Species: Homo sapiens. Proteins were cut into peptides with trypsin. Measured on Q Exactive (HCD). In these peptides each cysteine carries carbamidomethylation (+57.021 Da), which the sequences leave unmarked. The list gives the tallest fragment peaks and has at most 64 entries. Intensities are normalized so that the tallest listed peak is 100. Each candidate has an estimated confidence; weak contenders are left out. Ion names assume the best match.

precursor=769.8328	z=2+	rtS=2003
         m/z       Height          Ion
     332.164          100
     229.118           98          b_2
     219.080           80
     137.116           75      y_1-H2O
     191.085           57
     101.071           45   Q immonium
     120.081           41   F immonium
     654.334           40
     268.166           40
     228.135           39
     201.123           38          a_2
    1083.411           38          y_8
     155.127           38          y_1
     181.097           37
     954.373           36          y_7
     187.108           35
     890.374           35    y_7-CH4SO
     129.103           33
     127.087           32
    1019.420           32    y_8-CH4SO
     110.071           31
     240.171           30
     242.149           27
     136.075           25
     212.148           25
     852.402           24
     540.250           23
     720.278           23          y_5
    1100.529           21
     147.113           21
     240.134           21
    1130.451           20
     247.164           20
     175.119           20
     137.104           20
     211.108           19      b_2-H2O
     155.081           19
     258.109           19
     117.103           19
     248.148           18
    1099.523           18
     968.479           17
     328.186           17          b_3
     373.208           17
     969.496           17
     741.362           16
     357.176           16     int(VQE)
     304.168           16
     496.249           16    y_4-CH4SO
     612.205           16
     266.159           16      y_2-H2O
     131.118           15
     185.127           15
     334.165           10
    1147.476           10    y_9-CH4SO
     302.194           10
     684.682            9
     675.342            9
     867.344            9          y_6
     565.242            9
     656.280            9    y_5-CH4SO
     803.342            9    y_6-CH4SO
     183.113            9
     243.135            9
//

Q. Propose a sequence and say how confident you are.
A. IDVQESFCM[Oxidation]EEK[Label:13C(6)15N(2)] 99%

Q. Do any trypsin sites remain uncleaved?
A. Count: 0.

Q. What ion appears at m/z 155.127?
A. At m/z 155.127: y_1, corresponding to the last residue (K), charge 1+.

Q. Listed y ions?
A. y1, y5, y6, y7 and y8.